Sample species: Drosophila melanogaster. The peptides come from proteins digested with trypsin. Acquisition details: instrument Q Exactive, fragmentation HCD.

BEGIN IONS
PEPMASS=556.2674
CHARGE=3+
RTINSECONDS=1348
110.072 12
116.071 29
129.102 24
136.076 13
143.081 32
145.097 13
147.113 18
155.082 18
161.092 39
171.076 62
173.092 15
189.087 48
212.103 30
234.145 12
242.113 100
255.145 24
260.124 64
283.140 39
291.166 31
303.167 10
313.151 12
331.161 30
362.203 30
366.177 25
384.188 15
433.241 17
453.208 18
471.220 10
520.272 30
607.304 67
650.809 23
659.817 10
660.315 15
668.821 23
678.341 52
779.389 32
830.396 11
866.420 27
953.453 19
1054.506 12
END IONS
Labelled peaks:
147.113: y1+ +K
234.145: y2+ +S
291.166: y3+ +G
362.203: y4+ +A
433.241: y5+ +A
520.272: y6+ +S
607.304: y7+ +S
678.341: y8+ +A
779.389: y9+ +T
866.420: y10+ +S
953.453: y11+ +S
1054.506: y12+ +T
668.821: y16++
189.087: b2+ +ST
260.124: b3+ +A
331.161: b4+ +A
129.102: y1-H2O+
173.092: y4-NH3++
659.817: y16-H2O++
171.076: b2-H2O+
242.113: b3-H2O+
313.151: b4-H2O+
161.092: a2+
303.167: a4+
143.081: int(AA)
155.082: int(PG)
212.103: int(PGG)
283.140: int(APGG)
384.188: int(PGGAT)
471.220: int(PGGATS)
660.315: y16-H2O++ isotope
Putative peptide: STAAPGGATSSTASSAAGSK
Probability: 0.99
PTMs: none | Theoretical neutral mass: 1665.7806 Da | Matched intensity: 85% | Backbone bonds with an ion: 15 of 19 | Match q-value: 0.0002 | Protein's organism: Drosophila melanogaster | Neutral mass: 1665.780 Da | Residues whose order the peaks leave open: S1-T2, P5-A8